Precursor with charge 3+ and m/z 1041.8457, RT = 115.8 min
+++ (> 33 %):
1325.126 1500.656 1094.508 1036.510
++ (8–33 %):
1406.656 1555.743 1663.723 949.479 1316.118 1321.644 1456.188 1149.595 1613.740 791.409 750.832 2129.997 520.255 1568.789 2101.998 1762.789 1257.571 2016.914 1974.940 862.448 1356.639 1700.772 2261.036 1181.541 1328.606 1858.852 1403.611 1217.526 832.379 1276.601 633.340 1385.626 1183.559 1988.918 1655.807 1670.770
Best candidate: LVVYPWTQRYFDSFGDLSSASAIMGNAK (prob. 99%)
Molecular formula: C143H211N35O42S; Calculated monoisotopic mass: 3122.5172 Da; Intensity explained: 51%; Bonds covered: 15 of 27; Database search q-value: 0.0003
Interpreted peaks: 520.26 = y5 | 633.34 = y6 | 791.41 = y8 | 862.45 = y9 | 949.48 = y10 | 1036.51 = y11 | 1149.60 = y12 | 1183.56 = y22^2 | 1276.60 = y23^2 | 1316.12 = y24-18^2 | 1321.64 = y14 | 1325.13 = y24^2 | 1406.66 = y25^2 | 1456.19 = y26^2 | 1555.74 = y16 | 1568.79 = b12 | 1670.77 = y17 | 1974.94 = b16

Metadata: The sample originates from Mus musculus. Conditions of this sample: strain: CBB6F1; material: mandible (dentary); genotype: wild type; treatment: post-mortem at 21 °C; time: 24 h post-mortem. The digest was prepared with trypsin. Run on Q Exactive.